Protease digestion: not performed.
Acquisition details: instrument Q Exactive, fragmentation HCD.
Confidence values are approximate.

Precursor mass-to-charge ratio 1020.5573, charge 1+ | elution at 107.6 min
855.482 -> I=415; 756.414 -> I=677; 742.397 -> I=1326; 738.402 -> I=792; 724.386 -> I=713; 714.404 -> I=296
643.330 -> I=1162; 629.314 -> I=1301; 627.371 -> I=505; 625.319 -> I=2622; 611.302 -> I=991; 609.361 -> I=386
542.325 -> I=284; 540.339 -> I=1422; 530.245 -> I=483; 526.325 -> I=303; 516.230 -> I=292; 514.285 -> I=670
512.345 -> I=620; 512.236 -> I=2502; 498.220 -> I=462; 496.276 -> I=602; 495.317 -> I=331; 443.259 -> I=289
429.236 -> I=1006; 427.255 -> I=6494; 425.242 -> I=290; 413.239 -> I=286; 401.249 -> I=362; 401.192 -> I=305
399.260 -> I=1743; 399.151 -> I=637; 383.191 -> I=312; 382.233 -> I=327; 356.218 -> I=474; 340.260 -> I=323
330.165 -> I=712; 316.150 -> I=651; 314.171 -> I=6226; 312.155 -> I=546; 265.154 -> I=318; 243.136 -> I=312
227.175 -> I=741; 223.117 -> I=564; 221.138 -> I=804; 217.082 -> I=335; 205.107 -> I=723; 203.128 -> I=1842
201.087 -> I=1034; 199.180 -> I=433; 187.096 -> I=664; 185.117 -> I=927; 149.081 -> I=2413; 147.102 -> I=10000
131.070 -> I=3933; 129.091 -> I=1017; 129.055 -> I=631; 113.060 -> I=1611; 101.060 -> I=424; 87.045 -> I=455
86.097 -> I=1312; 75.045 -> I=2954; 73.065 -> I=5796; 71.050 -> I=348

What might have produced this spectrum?
#1 AELIISEVF [98%]

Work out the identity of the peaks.
ion	m/z
L/I immonium	86.097
b2	201.087
y2	265.154
internal ISE-H2O	312.155
b3	314.171
internal SEV	316.150
internal ISE	330.165
internal LII	340.260
internal ELI	356.218
a4	399.260
b4	427.255
internal ISEV	429.236
a5	512.345
b5	540.339
b6-H2O	609.361
b6	627.371
b7-H2O	738.402
b7	756.414
b8	855.482

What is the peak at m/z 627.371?
The m/z 627.371 peak is b6, meaning the first 6 residues (AELIIS), charge 1+.

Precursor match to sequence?
Expected m/z 1020.5612; deviation -3.8 ppm.